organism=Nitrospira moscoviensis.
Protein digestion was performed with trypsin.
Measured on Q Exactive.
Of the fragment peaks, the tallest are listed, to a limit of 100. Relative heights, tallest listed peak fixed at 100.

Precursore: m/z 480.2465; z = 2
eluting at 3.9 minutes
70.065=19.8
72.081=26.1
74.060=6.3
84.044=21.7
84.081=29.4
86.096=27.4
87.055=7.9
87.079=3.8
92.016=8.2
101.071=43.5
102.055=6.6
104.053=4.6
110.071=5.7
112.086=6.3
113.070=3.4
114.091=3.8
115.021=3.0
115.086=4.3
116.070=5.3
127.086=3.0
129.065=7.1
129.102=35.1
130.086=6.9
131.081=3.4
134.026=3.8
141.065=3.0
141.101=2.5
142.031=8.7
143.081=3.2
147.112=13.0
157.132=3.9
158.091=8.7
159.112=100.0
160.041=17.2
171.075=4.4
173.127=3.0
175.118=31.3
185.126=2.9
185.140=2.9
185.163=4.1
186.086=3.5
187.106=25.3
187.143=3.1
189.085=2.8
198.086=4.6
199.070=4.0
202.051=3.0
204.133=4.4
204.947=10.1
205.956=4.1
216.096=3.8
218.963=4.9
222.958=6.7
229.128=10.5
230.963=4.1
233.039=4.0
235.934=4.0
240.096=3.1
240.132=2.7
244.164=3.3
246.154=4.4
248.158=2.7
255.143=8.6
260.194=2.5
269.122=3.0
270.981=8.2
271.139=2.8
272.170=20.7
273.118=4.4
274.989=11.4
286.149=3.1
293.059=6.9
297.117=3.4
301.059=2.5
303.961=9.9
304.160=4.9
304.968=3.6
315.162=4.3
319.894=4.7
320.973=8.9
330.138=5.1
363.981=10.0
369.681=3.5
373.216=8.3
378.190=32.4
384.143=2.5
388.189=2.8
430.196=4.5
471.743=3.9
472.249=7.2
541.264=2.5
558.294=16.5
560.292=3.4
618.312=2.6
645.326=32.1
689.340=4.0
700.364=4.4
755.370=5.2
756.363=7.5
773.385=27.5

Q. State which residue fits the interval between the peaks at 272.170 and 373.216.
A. The observed gap, 101.046, agrees with the residue mass of threonine (T), 101.048.

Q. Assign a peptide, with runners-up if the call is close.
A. SVQSGQTPR (confidence 0.99)

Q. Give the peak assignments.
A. 175.118 -> y(1)+; 272.170 -> y(2)+; 373.216 -> y(3)+; 558.294 -> y(5)+; 645.326 -> y(6)+; 773.385 -> y(7)+; 187.106 -> b(2)+; 315.162 -> b(3)+; 158.091 -> y(1)-NH3+; 255.143 -> y(2)-NH3+; 541.264 -> y(5)-NH3+; 271.139 -> y(5)-NH3++; 755.370 -> y(7)-H2O+; 756.363 -> y(7)-NH3+; 378.190 -> y(7)-H2O++; 159.112 -> a(2)+; 186.086 -> int(GQ); 198.086 -> int(QS-H2O); 216.096 -> int(QS); 273.118 -> int(QSG); 70.065 -> immonium P; 72.081 -> immonium V; 74.060 -> immonium T; 84.044 -> immonium Q-NH3; 101.071 -> immonium Q; 112.086 -> immonium R-NH3

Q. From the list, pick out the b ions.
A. b2 and b3.

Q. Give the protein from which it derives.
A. Adenosylcobinamide kinase (cobU, A0A0K2GBB1), residues 44 to 52.

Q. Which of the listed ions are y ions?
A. y1, y2, y3, y5, y6 and y7.

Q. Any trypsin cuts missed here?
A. The peptide contains none.